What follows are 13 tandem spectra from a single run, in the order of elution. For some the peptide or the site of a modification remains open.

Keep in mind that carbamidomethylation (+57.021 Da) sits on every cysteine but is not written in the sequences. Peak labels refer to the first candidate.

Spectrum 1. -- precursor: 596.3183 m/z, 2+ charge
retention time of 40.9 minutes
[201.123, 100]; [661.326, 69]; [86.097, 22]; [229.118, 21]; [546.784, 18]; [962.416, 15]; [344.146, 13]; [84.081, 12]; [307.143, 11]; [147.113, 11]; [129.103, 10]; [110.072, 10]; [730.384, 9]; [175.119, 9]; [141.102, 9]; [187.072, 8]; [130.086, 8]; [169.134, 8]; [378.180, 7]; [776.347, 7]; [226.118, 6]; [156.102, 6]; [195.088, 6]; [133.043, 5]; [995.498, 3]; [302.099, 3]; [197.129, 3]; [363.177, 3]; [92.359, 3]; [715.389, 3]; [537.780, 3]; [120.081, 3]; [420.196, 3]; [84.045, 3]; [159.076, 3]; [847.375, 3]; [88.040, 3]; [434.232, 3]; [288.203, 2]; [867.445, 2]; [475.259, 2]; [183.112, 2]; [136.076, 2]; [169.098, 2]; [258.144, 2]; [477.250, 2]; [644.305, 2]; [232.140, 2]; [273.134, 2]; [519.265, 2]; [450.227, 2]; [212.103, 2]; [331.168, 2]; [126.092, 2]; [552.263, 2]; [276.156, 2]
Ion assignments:
* 147.113 = y1 +K
* 307.143 = y2 +C
* 378.180 = y3 +A
* 477.250 = y4 +V
* 730.384 = y7 +GPV
* 867.445 = y8 +H
* 434.232 = y8²⁺
* 995.498 = y10 +AG
* 546.784 = y11²⁺ +P
* 197.129 = b2 +VP
* 519.265 = b6
* 715.389 = b8 +PV
* 129.103 = y1-H2O
* 130.086 = y1-NH3
* 169.134 = a2
* 226.118 = internal PAG
* 363.177 = internal PAGH
* 420.196 = internal PAGHG
* 84.081 = imm. K-NH3
* 110.072 = imm. H
* 133.043 = imm. C(cam)
Possible sequences:
1. VPAGHGPVVACK (0.99)
Mods: only the fixed ones
Formula: C52H86N16O14S
Calculated monoisotopic mass: 1190.6230 Da
Matched intensity: 29%
Bonds covered: 9 of 11
Apparently also in the isolation window: DIDADPNSSTR, charge 2, m/z 595.77; its peaks: y1 175.119, b2 229.118, b3 344.146, y4 450.227, y6 661.326, y7 776.347, y9 962.416

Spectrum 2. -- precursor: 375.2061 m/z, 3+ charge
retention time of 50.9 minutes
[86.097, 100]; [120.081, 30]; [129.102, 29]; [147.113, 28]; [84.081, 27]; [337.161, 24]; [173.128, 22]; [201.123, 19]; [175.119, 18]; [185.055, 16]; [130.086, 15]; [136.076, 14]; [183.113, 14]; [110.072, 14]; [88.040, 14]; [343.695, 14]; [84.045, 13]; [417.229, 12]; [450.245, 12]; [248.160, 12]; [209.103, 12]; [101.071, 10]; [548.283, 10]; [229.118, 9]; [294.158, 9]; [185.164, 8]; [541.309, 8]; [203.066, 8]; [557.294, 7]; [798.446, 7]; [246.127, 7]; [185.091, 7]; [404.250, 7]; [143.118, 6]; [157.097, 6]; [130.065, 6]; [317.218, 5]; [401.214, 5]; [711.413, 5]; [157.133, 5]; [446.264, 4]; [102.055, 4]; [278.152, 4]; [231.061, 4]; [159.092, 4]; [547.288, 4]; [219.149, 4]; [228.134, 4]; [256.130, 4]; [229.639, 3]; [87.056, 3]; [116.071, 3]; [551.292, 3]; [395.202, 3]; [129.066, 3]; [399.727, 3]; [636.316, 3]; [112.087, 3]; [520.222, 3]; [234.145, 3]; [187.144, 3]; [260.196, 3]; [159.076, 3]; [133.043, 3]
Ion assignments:
* 147.113 = y1 +K
* 248.160 = y2 +T
* 404.250 = y4 +GV
* 541.309 = y5 +H
* 711.413 = y7 +AV
* 798.446 = y8 +S
* 399.727 = y8²⁺
* 229.118 = b2 +LD
* 129.102 = y1-H2O
* 130.086 = y1-NH3
* 116.071 = y2-NH3²⁺
* 201.123 = a2
* 256.130 = internal PSA
* 294.158 = internal VHG
* 395.202 = internal SAVH
* 84.081 = imm. K-NH3
* 86.097 = imm. L/I
* 88.040 = imm. D
* 110.072 = imm. H
Possible sequences:
1. LDPSAVHGVTK (0.90)
Mods: none
Formula: C49H82N14O16
Calculated monoisotopic mass: 1122.6033 Da
Matched intensity: 47%
Bonds covered: 7 of 10

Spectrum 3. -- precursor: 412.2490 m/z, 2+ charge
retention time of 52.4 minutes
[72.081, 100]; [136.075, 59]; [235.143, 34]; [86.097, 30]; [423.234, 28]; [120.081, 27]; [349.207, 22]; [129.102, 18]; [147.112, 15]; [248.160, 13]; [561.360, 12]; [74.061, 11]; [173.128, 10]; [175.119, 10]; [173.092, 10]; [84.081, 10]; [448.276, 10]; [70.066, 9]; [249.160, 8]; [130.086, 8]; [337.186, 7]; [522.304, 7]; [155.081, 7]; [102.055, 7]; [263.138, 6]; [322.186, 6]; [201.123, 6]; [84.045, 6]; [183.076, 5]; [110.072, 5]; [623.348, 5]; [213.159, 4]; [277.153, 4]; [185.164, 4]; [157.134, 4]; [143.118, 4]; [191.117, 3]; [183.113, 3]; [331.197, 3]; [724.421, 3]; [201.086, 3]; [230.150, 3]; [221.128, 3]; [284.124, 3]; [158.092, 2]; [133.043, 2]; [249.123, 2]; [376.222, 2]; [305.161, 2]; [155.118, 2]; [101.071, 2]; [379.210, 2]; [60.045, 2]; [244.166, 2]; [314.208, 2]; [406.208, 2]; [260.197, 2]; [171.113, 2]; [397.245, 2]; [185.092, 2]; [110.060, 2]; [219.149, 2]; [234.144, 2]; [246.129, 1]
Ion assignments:
* 147.112 = y1 +K
* 248.160 = y2 +T
* 349.207 = y3 +T
* 448.276 = y4 +V
* 561.360 = y5 +I
* 724.421 = y6 +Y
* 263.138 = b2 +VY
* 376.222 = b3 +I
* 129.102 = y1-H2O
* 130.086 = y1-NH3
* 230.150 = y2-H2O
* 331.197 = y3-H2O
* 235.143 = a2
* 173.128 = internal VT-CO
* 183.113 = internal VT-H2O
* 185.164 = internal IV-CO
* 201.123 = internal VT
* 213.159 = internal IV
* 249.160 = internal YI-CO
* 277.153 = internal YI
* 314.208 = internal IVT
* 72.081 = imm. V
* 74.061 = imm. T
* 84.081 = imm. K-NH3
* 86.097 = imm. L/I
* 136.075 = imm. Y
Possible sequences:
1. VYIVTTK (0.99)
Mods: none
Formula: C39H66N8O11
Calculated monoisotopic mass: 822.4851 Da
Matched intensity: 68%
Bonds covered: 6 of 6

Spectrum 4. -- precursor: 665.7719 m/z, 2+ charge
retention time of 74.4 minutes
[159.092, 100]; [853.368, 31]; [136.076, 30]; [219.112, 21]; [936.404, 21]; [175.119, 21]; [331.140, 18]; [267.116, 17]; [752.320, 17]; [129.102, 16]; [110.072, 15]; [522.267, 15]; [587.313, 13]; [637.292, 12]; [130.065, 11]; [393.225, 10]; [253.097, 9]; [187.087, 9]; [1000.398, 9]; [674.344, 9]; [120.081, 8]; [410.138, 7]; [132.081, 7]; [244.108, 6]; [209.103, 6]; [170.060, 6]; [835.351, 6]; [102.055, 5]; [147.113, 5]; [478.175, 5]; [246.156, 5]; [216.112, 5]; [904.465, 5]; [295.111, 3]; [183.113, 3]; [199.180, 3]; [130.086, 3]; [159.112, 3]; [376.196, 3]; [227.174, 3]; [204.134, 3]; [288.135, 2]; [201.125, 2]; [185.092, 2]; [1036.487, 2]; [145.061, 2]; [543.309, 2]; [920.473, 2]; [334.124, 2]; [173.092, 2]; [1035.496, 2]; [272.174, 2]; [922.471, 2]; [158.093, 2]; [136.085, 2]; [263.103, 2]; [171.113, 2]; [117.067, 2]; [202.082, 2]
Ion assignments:
* 175.119 = y1 +R
* 246.156 = y2 +A
* 393.225 = y3 +F
* 522.267 = y4 +E
* 637.292 = y5 +D
* 752.320 = y6 +D
* 853.368 = y7 +T
* 1000.398 = y8 +M(ox)
* 145.061 = b2 +SG
* 331.140 = b3 +W
* 478.175 = b4 +M(ox)
* 158.093 = y1-NH3
* 376.196 = y3-NH3
* 835.351 = y7-H2O
* 936.404 = y8-CH4SO
* 117.067 = a2
* 216.112 = internal GW-CO
* 219.112 = internal FA
* 244.108 = internal GW
* 334.124 = internal WM(ox)
* 102.055 = imm. E
* 120.081 = imm. F
* 159.092 = imm. W
Possible sequences:
1. SGWM(ox)TDDEFAR (0.99)
Mods: oxidation on M4
Formula: C56H79N15O21S
Calculated monoisotopic mass: 1329.5296 Da
Matched intensity: 60%
Bonds covered: 9 of 10

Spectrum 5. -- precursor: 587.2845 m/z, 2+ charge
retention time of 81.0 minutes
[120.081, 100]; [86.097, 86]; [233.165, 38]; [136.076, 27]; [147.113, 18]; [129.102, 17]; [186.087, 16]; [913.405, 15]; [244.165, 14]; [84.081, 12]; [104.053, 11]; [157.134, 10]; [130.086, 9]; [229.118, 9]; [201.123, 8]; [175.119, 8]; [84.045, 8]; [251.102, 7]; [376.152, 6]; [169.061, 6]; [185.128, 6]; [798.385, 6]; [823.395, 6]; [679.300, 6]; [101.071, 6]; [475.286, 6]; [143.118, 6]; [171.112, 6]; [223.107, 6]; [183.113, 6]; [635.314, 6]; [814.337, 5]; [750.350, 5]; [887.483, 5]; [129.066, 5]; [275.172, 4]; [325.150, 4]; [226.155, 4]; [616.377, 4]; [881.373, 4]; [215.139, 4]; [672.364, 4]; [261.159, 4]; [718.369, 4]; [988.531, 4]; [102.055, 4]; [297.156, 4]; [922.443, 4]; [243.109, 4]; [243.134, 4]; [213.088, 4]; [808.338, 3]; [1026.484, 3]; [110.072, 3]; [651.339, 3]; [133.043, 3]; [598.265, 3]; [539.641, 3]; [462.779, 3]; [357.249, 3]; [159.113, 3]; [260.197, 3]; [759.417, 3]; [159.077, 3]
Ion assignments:
* 147.113 = y1 +K
* 260.197 = y2 +L
* 475.286 = y4 +NT
* 635.314 = y5 +C
* 798.385 = y6 +Y
* 913.405 = y7 +D
* 1026.484 = y8 +L
* 261.159 = b2 +FL
* 129.102 = y1-H2O
* 130.086 = y1-NH3
* 233.165 = a2
* 201.123 = internal LD-CO
* 215.139 = internal TL
* 229.118 = internal LD
* 84.081 = imm. K-NH3
* 86.097 = imm. L/I
* 120.081 = imm. F
* 133.043 = imm. C(cam)
* 136.076 = imm. Y
Possible sequences:
1. FLDYCNTLK (0.99)
Mods: only the fixed ones
Formula: C53H80N12O16S
Calculated monoisotopic mass: 1172.5536 Da
Matched intensity: 61%
Bonds covered: 7 of 8

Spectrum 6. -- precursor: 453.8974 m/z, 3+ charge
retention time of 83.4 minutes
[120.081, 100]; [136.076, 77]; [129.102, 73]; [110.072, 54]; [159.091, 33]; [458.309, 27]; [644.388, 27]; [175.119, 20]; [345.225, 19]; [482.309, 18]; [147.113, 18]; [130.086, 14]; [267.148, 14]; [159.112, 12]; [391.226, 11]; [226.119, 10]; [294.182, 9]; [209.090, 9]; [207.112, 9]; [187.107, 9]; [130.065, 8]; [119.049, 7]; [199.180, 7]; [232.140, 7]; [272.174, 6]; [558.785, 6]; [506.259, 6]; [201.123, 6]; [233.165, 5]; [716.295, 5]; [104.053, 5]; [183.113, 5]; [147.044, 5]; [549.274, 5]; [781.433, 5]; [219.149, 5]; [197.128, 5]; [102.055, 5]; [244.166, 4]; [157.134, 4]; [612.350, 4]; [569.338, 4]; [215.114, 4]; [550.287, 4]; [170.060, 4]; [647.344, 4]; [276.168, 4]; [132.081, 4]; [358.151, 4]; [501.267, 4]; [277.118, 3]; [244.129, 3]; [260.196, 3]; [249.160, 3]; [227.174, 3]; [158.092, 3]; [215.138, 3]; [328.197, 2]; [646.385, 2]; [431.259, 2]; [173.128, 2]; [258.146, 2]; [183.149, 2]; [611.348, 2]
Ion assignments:
* 175.119 = y1 +R
* 232.140 = y2 +G
* 345.225 = y3 +I
* 458.309 = y4 +L
* 644.388 = y5 +W
* 781.433 = y6 +H
* 391.226 = y6²⁺
* 501.267 = y8²⁺ +GY
* 558.785 = y9²⁺ +D
* 244.129 = b2 +DK
* 716.295 = b6
* 158.092 = y1-NH3
* 215.114 = y2-NH3
* 328.197 = y3-NH3
* 226.119 = b2-H2O
* 199.180 = internal LI-CO
* 227.174 = internal LI
* 358.151 = internal GYH
* 110.072 = imm. H
* 136.076 = imm. Y
* 159.091 = imm. W
Possible sequences:
1. DKDGYHWLIGR (0.98)
Mods: none
Formula: C62H90N18O17
Calculated monoisotopic mass: 1358.6731 Da
Matched intensity: 44%
Bonds covered: 8 of 10

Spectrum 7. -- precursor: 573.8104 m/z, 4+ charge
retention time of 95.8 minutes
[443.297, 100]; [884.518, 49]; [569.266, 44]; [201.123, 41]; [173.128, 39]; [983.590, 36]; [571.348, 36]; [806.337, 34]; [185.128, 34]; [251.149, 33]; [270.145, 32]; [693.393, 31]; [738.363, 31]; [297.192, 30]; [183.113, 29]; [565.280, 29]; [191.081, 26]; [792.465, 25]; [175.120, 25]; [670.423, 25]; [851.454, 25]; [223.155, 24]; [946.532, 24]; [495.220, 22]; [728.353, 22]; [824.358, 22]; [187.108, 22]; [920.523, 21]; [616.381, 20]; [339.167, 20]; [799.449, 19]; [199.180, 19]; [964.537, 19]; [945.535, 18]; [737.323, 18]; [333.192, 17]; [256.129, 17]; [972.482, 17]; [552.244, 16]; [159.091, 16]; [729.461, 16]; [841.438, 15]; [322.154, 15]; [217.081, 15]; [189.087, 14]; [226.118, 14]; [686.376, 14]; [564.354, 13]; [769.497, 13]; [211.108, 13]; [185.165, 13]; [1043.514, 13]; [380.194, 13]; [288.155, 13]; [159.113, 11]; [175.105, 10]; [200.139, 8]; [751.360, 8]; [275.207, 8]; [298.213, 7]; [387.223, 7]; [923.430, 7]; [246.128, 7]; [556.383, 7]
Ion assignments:
* 275.207 = y2 +KK
* 443.297 = y4 +PA
* 556.383 = y5 +I
* 670.423 = y6 +N
* 769.497 = y7 +V
* 884.518 = y8 +D
* 983.590 = y9 +V
* 251.149 = b2 +HI
* 380.194 = b3 +E
* 495.220 = b4 +D
* 552.244 = b5 +G
* 737.323 = b7 +QG
* 824.358 = b8 +S
* 923.430 = b9 +V
* 806.337 = b8-H2O
* 223.155 = a2
* 270.145 = internal SSL-H2O
* 288.155 = internal SSL
* 297.192 = internal PAK
* 387.223 = internal VSSL
Possible sequences:
1. HIEDGQGSVVSSLVDVNIPAKK (0.99)
Mods: none
Formula: C99H166N28O34
Calculated monoisotopic mass: 2291.2121 Da
Matched intensity: 36%
Bonds covered: 14 of 21

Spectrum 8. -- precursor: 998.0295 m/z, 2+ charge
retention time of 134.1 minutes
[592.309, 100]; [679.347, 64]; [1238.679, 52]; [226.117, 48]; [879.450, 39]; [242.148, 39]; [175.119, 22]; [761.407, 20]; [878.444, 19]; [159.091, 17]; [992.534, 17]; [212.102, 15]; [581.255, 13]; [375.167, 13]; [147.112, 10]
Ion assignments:
* 147.112 = y1 +K
* 592.309 = y5
* 679.347 = y6 +S
* 879.450 = y8 +TV
* 992.534 = y9 +I
* 1238.679 = y11 +FV
* 242.148 = b3 +AGL
* 212.102 = internal PN
* 375.167 = internal PNY
* 159.091 = imm. W
Possible sequences:
1. AGLIESWFVITVSPNYAK (0.90)
Mods: none
Formula: C95H143N21O26
Calculated monoisotopic mass: 1994.0513 Da
Matched intensity: 75%
Bonds covered: 7 of 17

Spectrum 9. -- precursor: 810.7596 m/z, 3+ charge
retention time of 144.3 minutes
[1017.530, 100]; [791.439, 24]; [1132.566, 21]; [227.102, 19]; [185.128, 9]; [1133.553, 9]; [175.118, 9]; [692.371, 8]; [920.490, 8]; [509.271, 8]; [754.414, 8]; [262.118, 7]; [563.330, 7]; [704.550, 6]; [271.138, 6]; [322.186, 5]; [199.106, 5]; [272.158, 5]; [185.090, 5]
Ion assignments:
* 175.118 = y1 +R
* 322.186 = y2 +F
* 563.330 = y4 +QL
* 692.371 = y5 +E
* 791.439 = y6 +V
* 920.490 = y7 +E
* 1017.530 = y8 +P
* 509.271 = y8²⁺
* 1132.566 = y9 +D
* 185.128 = b2 +AL
* 272.158 = b3 +S
* 185.090 = internal SP
* 199.106 = internal PE-CO
* 227.102 = internal PE
* 262.118 = internal FN
* 271.138 = internal QAA
Possible sequences:
1. ALSPSVLQAAFNVDPEVEQLFR (0.90)
Mods: none
Formula: C110H172N28O34
Calculated monoisotopic mass: 2429.2591 Da
Matched intensity: 92%
Bonds covered: 10 of 21

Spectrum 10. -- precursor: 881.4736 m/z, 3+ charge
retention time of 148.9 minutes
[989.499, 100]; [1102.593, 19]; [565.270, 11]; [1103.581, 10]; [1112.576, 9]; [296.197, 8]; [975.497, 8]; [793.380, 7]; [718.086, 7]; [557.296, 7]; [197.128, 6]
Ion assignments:
* 565.270 = y4
* 793.380 = y6 +LD
* 989.499 = y8 +PV
* 1102.593 = y9 +L
* 296.197 = b3-H2O
* 197.128 = internal PV
Possible sequences:
1. LSLVTNAQGEVVESLLPVLDNFER (0.60)

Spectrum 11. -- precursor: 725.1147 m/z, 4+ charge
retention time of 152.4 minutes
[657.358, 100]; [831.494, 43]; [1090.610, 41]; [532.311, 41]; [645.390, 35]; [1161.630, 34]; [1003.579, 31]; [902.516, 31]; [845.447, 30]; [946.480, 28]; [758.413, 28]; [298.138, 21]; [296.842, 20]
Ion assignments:
* 657.358 = y7
* 758.413 = y8 +T
* 845.447 = y9 +S
* 946.480 = y10 +T
* 298.138 = internal PAE
Possible sequences:
1. AIWEELQTVVHAVDQMTTSTPAEAAAK (0.60)

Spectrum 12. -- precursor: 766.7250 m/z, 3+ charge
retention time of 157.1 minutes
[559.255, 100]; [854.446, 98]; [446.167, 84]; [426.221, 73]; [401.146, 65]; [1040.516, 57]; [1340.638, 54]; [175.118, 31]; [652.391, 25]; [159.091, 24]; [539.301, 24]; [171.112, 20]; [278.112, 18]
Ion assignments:
* 175.118 = y1 +R
* 426.221 = y4 +GGH
* 539.301 = y5 +L
* 652.391 = y6 +L
* 854.446 = y8 +SD
* 1040.516 = y9 +W
* 1340.638 = y12 +GDQ
* 446.167 = b4-NH3
* 559.255 = b5-NH3
* 171.112 = internal GI
* 278.112 = internal YN
* 159.091 = imm. W
Possible sequences:
1. QGYNIVGIIGDQWSDLLGGHR (0.90)
Mods: none
Formula: C102H156N30O31
Calculated monoisotopic mass: 2297.1553 Da
Matched intensity: 90%
Bonds covered: 7 of 20

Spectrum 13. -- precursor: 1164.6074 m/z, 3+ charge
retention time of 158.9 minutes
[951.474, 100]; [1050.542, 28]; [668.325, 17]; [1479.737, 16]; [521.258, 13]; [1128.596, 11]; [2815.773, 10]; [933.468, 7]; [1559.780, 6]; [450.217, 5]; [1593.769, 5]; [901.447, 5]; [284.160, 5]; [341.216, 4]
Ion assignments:
* 450.217 = y4
* 521.258 = y5 +A
* 668.325 = y6 +F
* 951.474 = y9 +PSV
* 1050.542 = y10 +V
* 1479.737 = y14
* 901.447 = b8
* 1128.596 = b10 +QV
* 1559.780 = b14
* 933.468 = y9-H2O
* 284.160 = internal VPS
* 341.216 = internal ILN
Possible sequences:
1. SKVENELTQVCASILNLLDSNLVPSVFASESK (0.90)
Mods: only the fixed ones
Formula: C151H251N39O53S
Calculated monoisotopic mass: 3490.7865 Da
Matched intensity: 94%
Bonds covered: 9 of 31

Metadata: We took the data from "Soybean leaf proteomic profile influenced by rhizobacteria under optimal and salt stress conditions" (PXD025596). Organism: Glycine max. Soybean seeds were inoculated with the rhizobacteria Rhizobium sp. SL42, Hydrogenophaga sp. SL48, or both, with or without Bradyrhizobium japonicum, and grown under optimal or 150 mM NaCl conditions. Leaf proteomes were compared between inoculated and control plants to study growth promotion and salt stress responses. Sample details: material: leaf; setting: growth chamber, vermiculite; time: 28 days after planting. Digestion protease: trypsin. Measurements were performed with Q Exactive HF as the instrument.